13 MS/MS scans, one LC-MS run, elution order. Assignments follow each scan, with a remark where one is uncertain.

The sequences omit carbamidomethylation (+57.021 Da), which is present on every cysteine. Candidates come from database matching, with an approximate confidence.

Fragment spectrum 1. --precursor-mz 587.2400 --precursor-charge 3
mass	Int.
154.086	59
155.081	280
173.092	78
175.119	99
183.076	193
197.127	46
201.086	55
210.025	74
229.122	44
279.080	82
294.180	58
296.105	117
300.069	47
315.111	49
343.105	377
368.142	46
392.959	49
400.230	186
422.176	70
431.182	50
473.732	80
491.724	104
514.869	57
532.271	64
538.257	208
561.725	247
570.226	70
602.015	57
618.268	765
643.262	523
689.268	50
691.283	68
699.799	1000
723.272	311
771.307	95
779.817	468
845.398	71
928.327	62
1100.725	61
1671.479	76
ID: EACYCEREERDEL selected as M+1 (confident, 99%)
Calculated mass: 1757.6985 Da
Bonds covered: 6 of 12
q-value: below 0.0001
Fragment ions: 173.092 (a2), 183.076 (b2-18), 201.086 (b2), 343.105 (b3-18), 473.732 (y7(2+)), 532.271 (y4), 538.257 (y8(2+)), 618.268 (y9(2+)), 691.283 (y10-17(2+)), 699.799 (y10(2+)), 771.307 (y11-17(2+)), 779.817 (y11(2+))

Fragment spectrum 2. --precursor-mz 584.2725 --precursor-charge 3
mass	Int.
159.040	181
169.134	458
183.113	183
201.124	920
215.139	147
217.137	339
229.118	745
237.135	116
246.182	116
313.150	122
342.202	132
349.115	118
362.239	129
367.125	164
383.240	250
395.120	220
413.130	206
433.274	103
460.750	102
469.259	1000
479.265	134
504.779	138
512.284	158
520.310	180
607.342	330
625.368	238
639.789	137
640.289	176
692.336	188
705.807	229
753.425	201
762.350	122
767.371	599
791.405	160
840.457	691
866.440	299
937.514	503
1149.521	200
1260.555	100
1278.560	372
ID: VELMEN[Ammonia-loss]GEVCSSASKK (likely, 70%)
Fragment ions: 201.124 (a2), 229.118 (b2), 342.202 (b3), 362.239 (y3), 413.130 (internal-EN[Ammonia-loss]GE), 433.274 (y4), 520.310 (y5), 607.342 (y6), 639.789 (y12(2+)), 640.289 (y12(2+) 13C), 767.371 (y7), 866.440 (y8), 1149.521 (y11), 1260.555 (y12-18), 1278.560 (y12)

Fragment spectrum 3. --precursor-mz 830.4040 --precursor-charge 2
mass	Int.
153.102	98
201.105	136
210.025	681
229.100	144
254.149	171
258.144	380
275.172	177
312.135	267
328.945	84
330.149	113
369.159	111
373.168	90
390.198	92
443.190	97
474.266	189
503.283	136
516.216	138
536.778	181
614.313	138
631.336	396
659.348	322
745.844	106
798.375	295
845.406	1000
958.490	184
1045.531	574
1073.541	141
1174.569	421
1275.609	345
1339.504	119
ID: VGPMTESLGEGQGQAAK (confident, 99%)
Calculated mass: 1658.7934 Da
Precursor error: +0.0 ppm
Bonds covered: 8 of 16
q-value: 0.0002
Fragment ions: 201.105 (internal-PM-28), 229.100 (internal-PM), 254.149 (b3), 258.144 (internal-SLG), 312.135 (internal-PMT-18), 330.149 (internal-PMT), 474.266 (y5), 659.348 (y7), 845.406 (y9), 958.490 (y10), 1045.531 (y11), 1174.569 (y12), 1275.609 (y13)

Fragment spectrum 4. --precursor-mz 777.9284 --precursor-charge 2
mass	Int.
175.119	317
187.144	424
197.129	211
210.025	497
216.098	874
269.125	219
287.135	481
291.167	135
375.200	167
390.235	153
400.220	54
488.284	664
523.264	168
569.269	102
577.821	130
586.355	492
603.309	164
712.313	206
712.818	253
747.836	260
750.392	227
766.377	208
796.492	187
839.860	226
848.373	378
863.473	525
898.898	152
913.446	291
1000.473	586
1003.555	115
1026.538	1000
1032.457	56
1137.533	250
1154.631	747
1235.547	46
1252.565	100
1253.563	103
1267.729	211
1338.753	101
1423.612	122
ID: NTAIKYINIGYQR selected as M+1 (confident, 99%)
Calculated mass: 1552.8362 Da
Bonds covered: 8 of 12
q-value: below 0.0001
Fragment ions: 175.119 (y1), 216.098 (b2), 269.125 (b3-18), 287.135 (b3), 400.220 (b4), 523.264 (y4), 577.821 (y9(2+)), 750.392 (y6), 863.473 (y7), 1026.538 (y8), 1154.631 (y9), 1267.729 (y10), 1338.753 (y11)

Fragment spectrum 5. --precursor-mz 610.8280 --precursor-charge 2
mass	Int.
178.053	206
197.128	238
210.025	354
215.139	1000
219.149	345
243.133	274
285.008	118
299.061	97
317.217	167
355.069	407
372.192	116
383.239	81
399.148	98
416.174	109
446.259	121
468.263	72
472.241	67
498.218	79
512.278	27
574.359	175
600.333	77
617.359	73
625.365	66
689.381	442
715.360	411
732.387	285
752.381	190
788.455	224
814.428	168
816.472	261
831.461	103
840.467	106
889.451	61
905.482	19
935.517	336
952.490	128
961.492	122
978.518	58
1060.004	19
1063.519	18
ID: EIFVDK[Carbamyl]EVAK (probable, 85%)
Calculated mass: 1219.6449 Da
Precursor error: -2.8 ppm
Bonds covered: 6 of 9
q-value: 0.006
Fragment ions: 215.139 (a2), 243.133 (b2), 317.217 (y3), 372.192 (b3-18), 416.174 (internal-DK[Carbamyl]E), 446.259 (y4), 600.333 (y5-17), 617.359 (y5), 715.360 (y6-17), 732.387 (y6), 814.428 (y7-17), 831.461 (y7), 961.492 (y8-17), 978.518 (y8)

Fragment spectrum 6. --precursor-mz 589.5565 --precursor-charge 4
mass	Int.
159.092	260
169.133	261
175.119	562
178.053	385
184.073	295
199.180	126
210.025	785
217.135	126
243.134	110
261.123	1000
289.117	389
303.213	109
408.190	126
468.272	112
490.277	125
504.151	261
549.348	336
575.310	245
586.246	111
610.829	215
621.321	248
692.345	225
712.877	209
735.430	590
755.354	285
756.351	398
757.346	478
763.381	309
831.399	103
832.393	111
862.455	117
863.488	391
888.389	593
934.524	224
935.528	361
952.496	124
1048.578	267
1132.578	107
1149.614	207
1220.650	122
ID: MAGKWWAVGFATNAQWFVKR selected as M+1 (confident, 99%)
Calculated mass: 2353.1942 Da
Bonds covered: 10 of 19
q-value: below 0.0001
Fragment ions: 159.092 (Imm-W), 175.119 (y1), 303.213 (y2), 549.348 (y4), 575.310 (y9(2+)), 610.829 (y10(2+)), 712.877 (y12(2+)), 735.430 (y5), 831.399 (b7), 863.488 (y6), 934.524 (y7), 935.528 (y7 13C), 1132.578 (y9-17), 1149.614 (y9), 1220.650 (y10)

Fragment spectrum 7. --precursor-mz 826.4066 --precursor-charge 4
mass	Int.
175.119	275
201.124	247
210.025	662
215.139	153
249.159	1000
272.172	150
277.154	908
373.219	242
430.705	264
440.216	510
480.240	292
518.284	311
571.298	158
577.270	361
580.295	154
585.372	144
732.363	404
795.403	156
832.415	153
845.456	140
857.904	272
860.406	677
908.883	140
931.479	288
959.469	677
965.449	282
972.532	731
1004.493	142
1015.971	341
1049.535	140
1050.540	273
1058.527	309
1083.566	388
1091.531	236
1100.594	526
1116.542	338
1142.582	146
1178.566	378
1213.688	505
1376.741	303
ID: RQEYPWVVTISVEVGNEHSSCMGALVTPR selected as M+1 (probable, 85%); RQEYPWVVTISVEVGN[Deamidated]EHSSCMGALVTPR (unlikely, 5%)
Deamidation and a 13C precursor both add about 1 Da.
Calculated mass: 3300.6020 Da
Bonds covered: 13 of 28
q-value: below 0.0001
Fragment ions for the first candidate: 175.119 (y1), 272.172 (y2), 373.219 (y3), 430.705 (b6(2+)), 480.240 (b7(2+)), 571.298 (b9-18(2+)), 577.270 (b4), 580.295 (b9(2+)), 585.372 (y5), 857.904 (y16(2+)), 860.406 (b6), 931.479 (a7), 959.469 (b7), 1004.493 (y9), 1058.527 (b8), 1091.531 (y10), 1178.566 (y11)

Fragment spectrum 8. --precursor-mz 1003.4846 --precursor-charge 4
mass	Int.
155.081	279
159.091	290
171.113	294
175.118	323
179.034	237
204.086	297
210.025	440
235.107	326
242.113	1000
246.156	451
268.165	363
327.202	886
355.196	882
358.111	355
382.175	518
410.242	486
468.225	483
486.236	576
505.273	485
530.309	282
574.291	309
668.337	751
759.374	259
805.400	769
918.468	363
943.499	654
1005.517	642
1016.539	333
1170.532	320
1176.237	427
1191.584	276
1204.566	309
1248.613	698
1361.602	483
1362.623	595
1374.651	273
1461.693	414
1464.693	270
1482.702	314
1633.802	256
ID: SPGLMPTNSYTVQLDYHTDWAGLSQGWSLHYTTQR (probable, 90%)
Calculated mass: 4009.8694 Da
Precursor error: +10.0 ppm
Bonds covered: 11 of 34
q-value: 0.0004
Fragment ions: 155.081 (internal-PG), 159.091 (Imm-W), 171.113 (internal-GL), 175.118 (y1), 242.113 (b3), 268.165 (internal-PGL), 327.202 (a4), 355.196 (b4), 468.225 (b5-18), 486.236 (b5), 505.273 (y4), 668.337 (y5), 805.400 (y6), 918.468 (y7), 1005.517 (y8), 1191.584 (y9), 1633.802 (y14)

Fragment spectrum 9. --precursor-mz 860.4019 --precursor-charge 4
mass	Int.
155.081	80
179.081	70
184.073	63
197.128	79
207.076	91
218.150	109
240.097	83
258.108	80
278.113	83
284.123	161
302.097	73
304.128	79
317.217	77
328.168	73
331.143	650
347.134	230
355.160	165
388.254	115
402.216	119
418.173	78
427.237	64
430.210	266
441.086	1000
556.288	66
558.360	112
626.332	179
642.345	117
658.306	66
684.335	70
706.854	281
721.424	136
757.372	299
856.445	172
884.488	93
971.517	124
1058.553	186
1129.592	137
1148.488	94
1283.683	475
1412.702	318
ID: CGLVPVM[Oxidation]VEQYDADLCSAPGEASSYYAVAVAK selected as M+2 (likely, 65%); CGLVPVMVEQYDADLCSAP[Oxidation]GEASSYYAVAVAK selected as M+2 (unlikely, 25%)
Too few site-determining ions to place the modification firmly.
Fragment ions for the first candidate: 155.081 (internal-PG), 197.128 (internal-VP), 218.150 (y2), 240.097 (internal-EQ-18), 258.108 (internal-EQ), 284.123 (internal-PGE), 302.097 (internal-DAD), 317.217 (y3), 331.143 (b3), 355.160 (internal-APGE), 388.254 (y4), 402.216 (a4), 430.210 (b4), 556.288 (y11-18(2+)), 558.360 (y6), 626.332 (b6), 706.854 (y14(2+)), 721.424 (y7), 884.488 (y8), 971.517 (y9), 1058.553 (y10), 1129.592 (y11), 1412.702 (y14)

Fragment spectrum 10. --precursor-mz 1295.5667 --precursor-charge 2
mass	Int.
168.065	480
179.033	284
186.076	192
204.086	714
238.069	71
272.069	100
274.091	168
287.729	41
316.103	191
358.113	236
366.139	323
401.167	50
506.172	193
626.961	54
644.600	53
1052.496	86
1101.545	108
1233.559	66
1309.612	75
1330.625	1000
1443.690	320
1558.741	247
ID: QCFSSCYVDLPGYSAMMGTLFR (possible, 60%)
Fragment ions: 272.069 (b2-17), 506.172 (b4-17), 1233.559 (y11), 1330.625 (y12), 1443.690 (y13), 1558.741 (y14)

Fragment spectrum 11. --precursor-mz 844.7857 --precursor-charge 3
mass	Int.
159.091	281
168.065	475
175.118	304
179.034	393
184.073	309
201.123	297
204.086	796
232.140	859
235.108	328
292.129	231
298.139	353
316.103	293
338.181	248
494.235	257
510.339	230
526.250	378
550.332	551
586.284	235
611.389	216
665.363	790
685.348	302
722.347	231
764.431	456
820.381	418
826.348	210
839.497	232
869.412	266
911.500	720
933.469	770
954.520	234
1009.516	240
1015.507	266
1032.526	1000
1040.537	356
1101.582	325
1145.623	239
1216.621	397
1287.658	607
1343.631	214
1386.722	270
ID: SFLKNDDLVIVADFDDLTHLLK selected as M+1 (confident, 99%)
Calculated mass: 2530.3319 Da
Bonds covered: 12 of 21
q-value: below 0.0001
Fragment ions: 235.108 (b2), 510.339 (y4), 611.389 (y5), 685.348 (y12-17(2+)), 820.381 (b7), 839.497 (y7), 933.469 (b8), 954.520 (y8), 1015.507 (b9-17), 1032.526 (b9), 1101.582 (y9), 1145.623 (b10), 1216.621 (y10), 1287.658 (y11), 1386.722 (y12)

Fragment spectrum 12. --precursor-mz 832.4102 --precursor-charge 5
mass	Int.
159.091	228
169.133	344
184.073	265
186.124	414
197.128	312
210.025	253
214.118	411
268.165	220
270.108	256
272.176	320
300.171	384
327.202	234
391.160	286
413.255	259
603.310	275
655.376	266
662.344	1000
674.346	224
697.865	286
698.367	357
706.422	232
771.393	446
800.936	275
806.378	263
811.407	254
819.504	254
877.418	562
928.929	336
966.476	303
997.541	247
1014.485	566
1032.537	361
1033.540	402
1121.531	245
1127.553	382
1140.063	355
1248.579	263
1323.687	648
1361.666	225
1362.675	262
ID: NVITNIGSAYNPSTGVFAAPVAGVYYFNFFYHAGGNEVK selected as M+2 (likely, 70%); NVITNIGSAYN[Deamidated]PSTGVFAAPVAGVYYFNFFYHAGGNEVK selected as M+1 (unlikely, 15%)
Deamidation and a 13C precursor both add about 1 Da.
Fragment ions for the first candidate: 186.124 (a2), 214.118 (b2), 268.165 (internal-APV), 327.202 (b3), 603.310 (y6), 655.376 (b6), 674.346 (y7), 811.407 (y8), 1033.540 (b10), 1121.531 (y10), 1140.063 (y20(2+)), 1362.675 (y25(2+))

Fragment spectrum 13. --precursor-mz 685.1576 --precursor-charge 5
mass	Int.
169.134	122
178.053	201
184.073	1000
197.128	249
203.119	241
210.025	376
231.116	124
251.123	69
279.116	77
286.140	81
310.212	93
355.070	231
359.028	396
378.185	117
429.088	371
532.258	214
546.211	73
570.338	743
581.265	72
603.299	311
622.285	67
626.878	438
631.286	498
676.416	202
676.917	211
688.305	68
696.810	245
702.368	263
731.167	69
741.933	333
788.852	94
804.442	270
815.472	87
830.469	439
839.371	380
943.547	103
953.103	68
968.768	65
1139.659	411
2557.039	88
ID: TPEDIRDGFTEMLGDLFMVLPVIKVAGYHR selected as M+2 (probable, 90%)
Calculated mass: 3418.7418 Da
Bonds covered: 13 of 29
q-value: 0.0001
Fragment ions: 169.134 (internal-PV-28), 197.128 (internal-PV), 203.119 (internal-MV-28), 231.116 (internal-MV), 251.123 (internal-FM-28), 279.116 (internal-FM), 286.140 (internal-LGD), 310.212 (internal-VLP), 378.185 (internal-FMV), 532.258 (y4), 570.338 (y10(2+)), 603.299 (y5), 622.285 (b11-18(2+)), 626.878 (y11(2+)), 631.286 (b11(2+)), 676.416 (y12(2+)), 676.917 (y12(2+) 13C), 688.305 (b12-17(2+)), 696.810 (b12(2+)), 702.368 (y6), 741.933 (y13(2+)), 815.472 (y14(2+)), 830.469 (y7), 839.371 (b15(2+)), 943.547 (y8), 1139.659 (y10)

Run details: Sample organism: Salmo salar. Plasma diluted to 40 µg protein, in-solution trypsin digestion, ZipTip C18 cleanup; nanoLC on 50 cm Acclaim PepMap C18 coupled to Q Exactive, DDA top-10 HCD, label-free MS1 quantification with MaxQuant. Cleavage enzyme: trypsin. MS used: Q Exactive.